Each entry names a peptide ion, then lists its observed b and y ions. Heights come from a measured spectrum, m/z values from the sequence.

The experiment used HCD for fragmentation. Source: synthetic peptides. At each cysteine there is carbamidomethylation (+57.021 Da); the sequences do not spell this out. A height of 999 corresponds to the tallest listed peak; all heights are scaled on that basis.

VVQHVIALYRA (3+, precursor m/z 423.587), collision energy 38
199.144 110 b2
246.156 60 y2
327.203 70 b3
409.219 250 y3
464.262 240 b4
471.780 100 y8++
522.303 480 y4
563.330 90 b5
593.341 769 y5
676.414 20 b6
706.425 999 y6
805.493 649 y7
942.552 180 y8

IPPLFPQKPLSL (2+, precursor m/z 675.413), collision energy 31
211.144 250 b2
219.134 30 y2
308.197 70 b3
391.742 20 y7++
421.281 40 b4
429.271 100 y4
461.281 10 b8++
465.276 20 y8++
509.808 70 b9++
557.366 60 y5
568.349 80 b5
570.345 70 y10++
609.866 40 b11++
618.871 999 y11++
782.477 310 y7
921.556 30 b8
929.545 140 y8
1042.630 30 y9
1139.682 330 y10
1236.735 20 y11

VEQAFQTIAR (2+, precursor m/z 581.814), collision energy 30
175.119 110 y1
229.118 609 b2
246.156 220 y2
357.177 420 b3
359.240 130 y3
368.211 60 y6++
428.214 160 b4
460.288 460 y4
467.759 170 y8++
532.280 20 y9++
575.282 50 b5
588.346 529 y5
703.341 30 b6
735.415 879 y6
806.452 999 y7
934.510 929 y8
1063.553 120 y9

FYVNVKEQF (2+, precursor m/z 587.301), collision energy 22
166.086 140 y1
294.145 30 y2
311.139 839 b2
410.207 180 b3
423.187 20 y3
432.235 80 y7++
504.761 130 b8++
513.766 70 y8++
524.250 80 b4
551.282 240 y4
623.319 110 b5
650.351 150 y5
764.394 579 y6
863.462 999 y7
880.456 60 b7
1008.515 110 b8
1026.526 80 y8

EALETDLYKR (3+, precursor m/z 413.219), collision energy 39
175.119 879 y1
201.087 70 b2
233.642 30 y3++
290.184 160 y4++
303.214 430 y2
347.698 130 y5++
398.222 120 y6++
462.743 10 y7++
466.277 999 y3
579.361 679 y4
694.388 450 y5
795.436 290 y6
924.479 110 y7

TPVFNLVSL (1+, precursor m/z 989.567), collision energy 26
199.108 30 b2
298.176 120 b3
318.202 20 y3
431.286 10 y4
445.245 190 b4
545.329 30 y5
559.287 340 b5
672.372 929 b6
692.398 80 y6
771.440 999 b7
858.472 200 b8
888.519 30 y8